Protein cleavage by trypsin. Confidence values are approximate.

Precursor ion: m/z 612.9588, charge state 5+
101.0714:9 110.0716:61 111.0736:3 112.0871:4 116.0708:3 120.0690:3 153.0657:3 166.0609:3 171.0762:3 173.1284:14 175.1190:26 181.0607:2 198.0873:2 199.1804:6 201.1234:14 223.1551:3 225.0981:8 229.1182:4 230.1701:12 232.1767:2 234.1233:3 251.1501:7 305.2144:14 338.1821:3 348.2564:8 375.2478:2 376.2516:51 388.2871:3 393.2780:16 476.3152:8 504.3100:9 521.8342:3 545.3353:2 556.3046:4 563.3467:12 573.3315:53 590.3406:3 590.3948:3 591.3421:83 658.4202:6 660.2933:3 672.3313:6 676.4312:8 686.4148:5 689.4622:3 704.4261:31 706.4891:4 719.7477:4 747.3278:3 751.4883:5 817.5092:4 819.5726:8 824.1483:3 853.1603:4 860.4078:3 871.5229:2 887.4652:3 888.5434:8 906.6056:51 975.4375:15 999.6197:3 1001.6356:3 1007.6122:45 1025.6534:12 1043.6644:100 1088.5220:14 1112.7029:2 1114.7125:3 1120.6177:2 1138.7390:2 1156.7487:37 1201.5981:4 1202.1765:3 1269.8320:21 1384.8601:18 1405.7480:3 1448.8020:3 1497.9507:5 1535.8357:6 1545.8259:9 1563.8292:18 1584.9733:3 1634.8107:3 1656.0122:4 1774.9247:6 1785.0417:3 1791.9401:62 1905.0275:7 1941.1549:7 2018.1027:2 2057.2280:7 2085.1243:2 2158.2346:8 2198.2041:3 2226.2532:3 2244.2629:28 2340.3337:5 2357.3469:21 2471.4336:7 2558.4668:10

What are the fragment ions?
{"175.1190": "y1 +R", "706.4891": "y3 +VK[+304.2071]", "819.5726": "y4 +I", "906.6056": "y5 +S", "1043.6644": "y6 +H", "1156.7487": "y7 +L", "1269.8320": "y8 +I", "1384.8601": "y9 +D", "1497.9507": "y10 +I", "1584.9733": "y11 +S", "1656.0122": "y12 +A", "1785.0417": "y13 +E", "1941.1549": "y14 +R", "719.7477": "y16^3 +TD", "2244.2629": "y17 +S", "2357.3469": "y18 +L", "824.1483": "y19^3 +L", "853.1603": "y20^3 +S", "376.2516": "b1 +[+304.2071]-A", "504.3100": "b2 +Q", "591.3421": "b3 +S", "704.4261": "b4 +L", "817.5092": "b5 +L", "1120.6177": "b8 +STD", "1405.7480": "b10 +RE", "1563.8292": "b12 +AS", "1791.9401": "b14 +ID", "1905.0275": "b15 +I", "2018.1027": "b16 +L", "590.3948": "y2-17", "689.4622": "y3-17", "1025.6534": "y6-18", "1138.7390": "y7-18", "2226.2532": "y17-18", "2340.3337": "y18-17", "573.3315": "b3-18", "686.4148": "b4-18", "1545.8259": "b12-18", "1774.9247": "b14-17", "887.4652": "b14-18^2", "348.2564": "a1", "476.3152": "a2", "563.3467": "a3", "676.4312": "a4", "1535.8357": "a12", "173.1284": "SL-28 internal", "201.1234": "SL internal", "223.1551": "LH-28 internal", "225.0981": "HS internal", "229.1182": "ID internal", "251.1501": "LH internal", "338.1821": "LHS internal", "101.0714": "immonium Q", "110.0716": "immonium H", "112.0871": "immonium R-17", "305.2144": "intact tag", "111.0736": "immonium H M+1"}

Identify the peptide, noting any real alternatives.
* [+304.2071]-AQSLLSTDREASIDILHSIVK[+304.2071]R (confident)

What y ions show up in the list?
y1, y3, y4, y5, y6, y7, y8, y9, y10, y11, y12, y13, y14, y16, y17, y18, y19 and y20.

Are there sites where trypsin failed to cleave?
2 left uncut: after R9 and K21.

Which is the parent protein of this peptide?
26S proteasome non-ATPase regulatory subunit 11 (PSMD11, O00231), residues 12 to 33.

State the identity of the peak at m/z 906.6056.
m/z 906.6056 is labelled y5, which refers to the last 5 residues (SIVKR), charge 1+.